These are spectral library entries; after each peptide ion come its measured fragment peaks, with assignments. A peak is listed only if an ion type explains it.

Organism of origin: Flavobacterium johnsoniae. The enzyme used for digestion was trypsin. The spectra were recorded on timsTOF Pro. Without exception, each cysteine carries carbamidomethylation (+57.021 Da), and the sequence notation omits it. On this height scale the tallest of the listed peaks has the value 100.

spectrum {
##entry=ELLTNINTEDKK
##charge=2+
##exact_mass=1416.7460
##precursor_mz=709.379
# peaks
275.208   7.2 [y2]
356.216   5.9 [b3]
457.262   6.9 [b4]
523.260   9.7 [y9-NH3^2+]
588.319   6.4 [y10^2+]
588.823   6.9 [y10^2+ 13C]
656.395   4.5 [a6]
684.404   4.0 [b6]
717.340   6.3 [y6-NH3]
734.369   16.7 [y6]
847.455   10.4 [y7]
961.496   9.5 [y8]
1417.748   100.0 [p]
}
Chance of being right: 99%